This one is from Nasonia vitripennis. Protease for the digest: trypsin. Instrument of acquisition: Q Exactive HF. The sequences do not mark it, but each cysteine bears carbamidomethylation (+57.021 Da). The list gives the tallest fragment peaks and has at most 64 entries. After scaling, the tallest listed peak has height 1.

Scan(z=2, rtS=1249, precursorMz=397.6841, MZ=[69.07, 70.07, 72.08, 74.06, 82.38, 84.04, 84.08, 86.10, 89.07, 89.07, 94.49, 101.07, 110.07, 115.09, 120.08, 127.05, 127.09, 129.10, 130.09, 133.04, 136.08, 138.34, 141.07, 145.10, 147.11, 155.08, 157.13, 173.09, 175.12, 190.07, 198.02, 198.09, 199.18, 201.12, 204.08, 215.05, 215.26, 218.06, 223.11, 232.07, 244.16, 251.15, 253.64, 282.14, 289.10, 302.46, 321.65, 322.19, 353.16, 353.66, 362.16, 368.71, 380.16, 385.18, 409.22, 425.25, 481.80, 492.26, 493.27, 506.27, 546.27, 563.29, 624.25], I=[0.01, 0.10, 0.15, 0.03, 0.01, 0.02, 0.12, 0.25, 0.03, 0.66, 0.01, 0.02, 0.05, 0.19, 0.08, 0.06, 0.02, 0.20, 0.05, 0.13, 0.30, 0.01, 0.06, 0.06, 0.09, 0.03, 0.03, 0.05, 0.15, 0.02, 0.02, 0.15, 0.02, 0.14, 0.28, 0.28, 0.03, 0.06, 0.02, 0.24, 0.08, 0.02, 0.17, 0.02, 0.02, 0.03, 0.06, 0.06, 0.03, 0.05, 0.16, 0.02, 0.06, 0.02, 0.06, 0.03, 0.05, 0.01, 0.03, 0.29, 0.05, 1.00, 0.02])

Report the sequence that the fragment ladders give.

Since the precursor at m/z 397.6841 has charge 2+, its neutral mass is 793.354 Da.

y series read C-terminus first; origin at water plus a proton (19.018):
y1 175.12: +156.10 = R
y2 322.19: +147.07 = F
y3 409.22: +87.03 = S
y4 506.27: +97.05 = P
y5 563.29: +57.02 = G
The last y ion falls 231.07 short of MH+, which corresponds to a gap that may be A + C(+57.02) (this step gives no order)

The b series is read from the N-terminus and starts from a proton (1.007):
b2 232.07: +231.06 = a gap that may be A + C(+57.02) (this step gives no order)
b3 289.10: +57.03 = G

Result: [231.06]GPSFR, incomplete where a mass is shown.

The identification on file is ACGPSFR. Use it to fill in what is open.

AC[+57.0215] weighs 231.068, for the gap of 231.06.
Total: 793.354 Da calculated, 793.354 Da from the precursor.

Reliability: almost certain, 99%
Peaks accounted for: 175.12 -> y1, 322.19 -> y2, 409.22 -> y3, 506.27 -> y4, 253.64 -> y4++, 563.29 -> y5, 362.16 -> y6++, 232.07 -> b2, 289.10 -> b3, 546.27 -> y5-NH3, 353.16 -> y6-H2O++, 204.08 -> a2, 127.09 -> internal GP-CO, 155.08 -> internal GP, 190.07 -> internal CG-CO, 218.06 -> internal CG, 70.07 -> imm(P), 120.08 -> imm(F), 133.04 -> imm(C(cam))